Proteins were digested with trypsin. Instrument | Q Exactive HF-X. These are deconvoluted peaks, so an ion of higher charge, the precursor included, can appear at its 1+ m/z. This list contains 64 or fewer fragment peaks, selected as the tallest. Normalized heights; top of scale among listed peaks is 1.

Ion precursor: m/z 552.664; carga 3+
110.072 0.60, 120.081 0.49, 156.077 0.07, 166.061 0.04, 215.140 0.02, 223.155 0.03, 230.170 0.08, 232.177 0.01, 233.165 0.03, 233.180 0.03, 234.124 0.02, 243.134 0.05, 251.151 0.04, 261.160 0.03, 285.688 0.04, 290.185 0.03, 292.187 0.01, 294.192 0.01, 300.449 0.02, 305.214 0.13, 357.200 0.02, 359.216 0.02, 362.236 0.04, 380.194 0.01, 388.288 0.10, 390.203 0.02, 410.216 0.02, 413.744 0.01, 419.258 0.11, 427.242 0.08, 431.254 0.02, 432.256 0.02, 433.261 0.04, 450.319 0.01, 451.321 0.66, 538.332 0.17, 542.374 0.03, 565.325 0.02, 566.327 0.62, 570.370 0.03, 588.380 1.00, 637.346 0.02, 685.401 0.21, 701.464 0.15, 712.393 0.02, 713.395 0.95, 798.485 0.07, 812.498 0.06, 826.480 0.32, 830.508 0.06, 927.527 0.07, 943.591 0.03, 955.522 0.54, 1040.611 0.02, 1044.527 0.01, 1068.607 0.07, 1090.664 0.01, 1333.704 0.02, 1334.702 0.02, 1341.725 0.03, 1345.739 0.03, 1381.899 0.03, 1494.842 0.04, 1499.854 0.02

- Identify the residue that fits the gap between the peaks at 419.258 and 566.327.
  The gap amounts to 147.069; the matching residue is phenylalanine (F) at residue mass 147.068.

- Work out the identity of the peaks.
  588.380 → y2
713.395 → b4
451.321 → y1
566.327 → b3
110.072 → imm. H
955.522 → b6
120.081 → imm. F
826.480 → b5
685.401 → a4
538.332 → a3
701.464 → y3
305.214 → intact tag
419.258 → b2
927.527 → a6
798.485 → a5
1068.607 → b7
812.498 → y4-H2O
830.508 → y4
243.134 → int. LE
251.151 → int. IH
362.236 → b1
943.591 → y5
570.370 → y2-H2O
261.160 → int. FL
233.165 → int. FL-CO
223.155 → int. IH-CO
215.140 → int. LE-CO
432.256 → y8³⁺
1040.611 → a7
390.203 → int. FLE
1090.664 → y6
380.194 → int. EIH

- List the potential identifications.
    [TMTpro]-GGFFLEIHK[TMTpro]: 99%